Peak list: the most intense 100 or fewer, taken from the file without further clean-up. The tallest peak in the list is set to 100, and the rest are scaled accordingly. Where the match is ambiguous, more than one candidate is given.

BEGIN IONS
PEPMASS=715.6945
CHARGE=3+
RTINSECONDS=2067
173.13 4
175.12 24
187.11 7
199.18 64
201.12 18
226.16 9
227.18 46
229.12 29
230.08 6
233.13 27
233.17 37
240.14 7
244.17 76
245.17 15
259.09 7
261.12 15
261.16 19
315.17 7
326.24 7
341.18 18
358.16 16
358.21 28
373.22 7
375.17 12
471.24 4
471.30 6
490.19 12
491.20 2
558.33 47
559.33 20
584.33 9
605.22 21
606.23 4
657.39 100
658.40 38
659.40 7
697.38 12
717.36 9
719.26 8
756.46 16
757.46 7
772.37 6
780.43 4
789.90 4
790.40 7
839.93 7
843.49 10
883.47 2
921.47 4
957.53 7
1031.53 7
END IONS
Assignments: {"244.17": "y2 +PK", "358.21": "y3 +N", "471.30": "y4 +L", "558.33": "y5 +S", "657.39": "y6 +V", "756.46": "y7 +V", "843.49": "y8 +S", "957.53": "y9 +N", "227.18": "b2 +LI", "326.24": "b3 +V", "584.33": "b5 +EE", "226.16": "y2-H2O", "341.18": "y3-NH3", "772.37": "y14-H2O++", "199.18": "a2", "173.13": "internal-SL-CO", "187.11": "internal-SV", "201.12": "internal-SL", "229.12": "internal-VE", "230.08": "internal-ND", "233.13": "internal-PY-CO", "259.09": "internal-EE", "261.12": "internal-PY", "315.17": "internal-SLN", "358.16": "internal-VEE", "375.17": "internal-PYN", "490.19": "internal-PYND", "605.22": "internal-PYNDD", "245.17": "y2 M+1", "491.20": "internal-PYND M+1", "559.33": "y5 M+1", "757.46": "y7 M+1"}
Top hit: LIVEEPYNDDNSVVSLNPK
ID confidence: 99%
Next best: none found
Mods: none | Elemental formula: C94H149N23O34 | Explained intensity: 76% | Cleavages seen: 11 of 18 | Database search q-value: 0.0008 | Protein match: Transitional endoplasmic reticulum ATPase,putative (LMXM_36_1370, E9ASQ6) | Residues: 17-35 | Taxon: Leishmania mexicana | Neutral mass: 2144.062 Da

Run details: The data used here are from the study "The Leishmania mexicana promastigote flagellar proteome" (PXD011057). Biological source: Leishmania mexicana MHOM/GT/2001/U1103. Sample conditions: run type: fraction series; time: promastigote stage; material: deflagellated cell bodies; extract: detergent-soluble (1% octylglucoside supernatant); fraction: gel slice 3. The protease here was trypsin. The mass spectrometer used for acquisition was Q Exactive.